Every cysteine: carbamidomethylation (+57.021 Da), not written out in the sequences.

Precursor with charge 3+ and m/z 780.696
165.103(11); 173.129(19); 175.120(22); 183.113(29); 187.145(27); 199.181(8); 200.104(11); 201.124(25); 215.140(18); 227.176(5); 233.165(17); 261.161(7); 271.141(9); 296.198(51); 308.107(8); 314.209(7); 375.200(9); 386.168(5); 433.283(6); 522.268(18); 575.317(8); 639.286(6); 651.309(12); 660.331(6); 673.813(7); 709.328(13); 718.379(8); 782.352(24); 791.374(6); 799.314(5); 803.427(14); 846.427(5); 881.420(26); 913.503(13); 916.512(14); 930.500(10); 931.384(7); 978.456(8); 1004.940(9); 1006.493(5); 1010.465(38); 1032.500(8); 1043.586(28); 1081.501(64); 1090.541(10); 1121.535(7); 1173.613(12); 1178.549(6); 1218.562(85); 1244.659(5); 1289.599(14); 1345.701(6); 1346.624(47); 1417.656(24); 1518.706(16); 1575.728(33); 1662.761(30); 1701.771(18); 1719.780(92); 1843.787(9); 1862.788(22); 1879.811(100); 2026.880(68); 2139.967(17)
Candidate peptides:
#1 VTLFCGSGTAGAHAEVMEFAER | near certain
Chemical formula: C100H154N28O33S2
Share of listed intensity explained: 81%
Organism: Streptomyces rimosus
Neutral mass: 2339.066 Da
Residues the ladder does not order: V1-T2, A20-E21
Assignments: [(1879.81, "y18"), (1719.78, "y17"), (1218.56, "y10"), (2026.88, "y19"), (1081.50, "y9"), (296.20, "b3-H2O"), (1346.62, "y12"), (1010.47, "y8"), (1575.73, "y15"), (1662.76, "y16"), (183.11, "b2-H2O"), (187.15, "int. TL-CO"), (881.42, "y7"), (201.12, "b2"), (1417.66, "y13"), (782.35, "y6"), (1862.79, "y18-NH3"), (175.12, "y1"), (173.13, "a2"), (215.14, "int. TL"), (522.27, "y4"), (1701.77, "y17-H2O"), (2139.97, "y20"), (233.17, "int. LF-CO"), (1518.71, "y14"), (1289.60, "y11"), (709.33, "y13 2+"), (651.31, "y5"), (200.10, "int. AGA"), (1004.94, "y19-H2O 2+"), (375.20, "y3"), (308.11, "int. FC"), (673.81, "y12 2+"), (261.16, "int. LF"), (314.21, "b3")]

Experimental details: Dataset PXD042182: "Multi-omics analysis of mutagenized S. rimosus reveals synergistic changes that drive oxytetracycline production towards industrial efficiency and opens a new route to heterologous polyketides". The biological material was derived from Streptomyces rimosus subsp. rimosus. Experimental condition: material: cells. Proteolytic enzyme: trypsin. Instrument | Q Exactive HF. Fragment m/z values are singly charged equivalents where a charge could be assigned, and as recorded otherwise.